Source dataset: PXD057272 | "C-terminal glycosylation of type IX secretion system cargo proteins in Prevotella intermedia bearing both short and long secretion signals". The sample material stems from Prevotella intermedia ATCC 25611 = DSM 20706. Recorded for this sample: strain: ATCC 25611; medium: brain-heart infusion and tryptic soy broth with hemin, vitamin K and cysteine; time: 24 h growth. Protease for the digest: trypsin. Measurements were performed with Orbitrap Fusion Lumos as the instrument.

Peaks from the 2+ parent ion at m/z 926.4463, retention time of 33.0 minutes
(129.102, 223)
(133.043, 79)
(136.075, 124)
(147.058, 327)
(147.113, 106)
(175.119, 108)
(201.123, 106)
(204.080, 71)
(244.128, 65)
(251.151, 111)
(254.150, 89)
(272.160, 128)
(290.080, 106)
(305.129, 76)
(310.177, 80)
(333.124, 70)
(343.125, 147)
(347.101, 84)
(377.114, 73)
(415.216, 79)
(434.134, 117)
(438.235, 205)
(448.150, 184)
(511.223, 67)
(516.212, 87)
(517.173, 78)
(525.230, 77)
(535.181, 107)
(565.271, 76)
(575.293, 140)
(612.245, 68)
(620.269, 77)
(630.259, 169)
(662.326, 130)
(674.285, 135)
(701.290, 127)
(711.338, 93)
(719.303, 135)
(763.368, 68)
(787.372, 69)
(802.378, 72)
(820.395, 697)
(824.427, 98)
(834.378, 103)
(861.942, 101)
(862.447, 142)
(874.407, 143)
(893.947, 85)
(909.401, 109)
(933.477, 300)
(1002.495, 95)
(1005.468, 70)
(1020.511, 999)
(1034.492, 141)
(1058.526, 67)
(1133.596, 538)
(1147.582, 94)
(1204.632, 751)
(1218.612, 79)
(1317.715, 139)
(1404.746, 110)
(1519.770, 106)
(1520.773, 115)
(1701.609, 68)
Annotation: 147.11 is y1, 310.18 is y2, 438.24 is y4, 575.29 is y5, 662.33 is y6, 763.37 is y7, 820.40 is y8, 933.48 is y9, 1020.51 is y10, 1133.60 is y11, 1204.63 is y12, 1317.72 is y13, 1404.75 is y14, 1519.77 is y15, 333.12 is b3, 448.15 is b4, 535.18 is b5, 719.30 is b7, 129.10 is y1-H2O, 802.38 is y8-H2O, 1002.50 is y10-H2O, 517.17 is b5-H2O, 630.26 is b6-H2O, 701.29 is b7-H2O, 305.13 is a3, 201.12 is internal SL, 254.15 is internal SLA-H2O, 272.16 is internal SLA, 290.08 is internal C(pam)D, 347.10 is internal GC(pam)D, 377.11 is internal C(pam)DS, 434.13 is internal GC(pam)DS, 136.08 is immonium Y, 1520.77 is y15 M+1
ID: TGC(pam)DSLAISIGTSHGAYK
Confidence in the match: leaning